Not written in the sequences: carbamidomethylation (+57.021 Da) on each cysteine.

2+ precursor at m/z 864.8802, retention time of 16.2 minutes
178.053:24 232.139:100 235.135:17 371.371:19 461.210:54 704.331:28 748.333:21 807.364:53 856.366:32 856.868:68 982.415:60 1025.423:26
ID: DRFVNDYDKDNDGR - very likely, 90%
Calculated monoisotopic mass: 1727.7499 Da
Error: -2.4 ppm
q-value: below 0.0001
Protein match: Reticulocalbin-2 (RCN2, Q14257)
Stretches of unproven order: R2-D6, Y7-D8, K9-D10, N11-D12, G13-R14
Ions assigned: y2 = 232.139; y4 = 461.210; y6 = 704.331; y8 = 982.415; y13 2+ = 807.364; b8 = 1025.423; parent-NH3 2+ = 856.366

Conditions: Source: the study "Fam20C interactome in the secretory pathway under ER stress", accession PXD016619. The specimen is from Homo sapiens. Sample conditions: strain: HepG2; material: cells; genotype: FLAG-tagged Fam20C overexpression; extract: anti-FLAG immunoprecipitation, in-gel digest. Digestion was done with trypsin. Mass spectrometer Q Exactive, fragmentation HCD.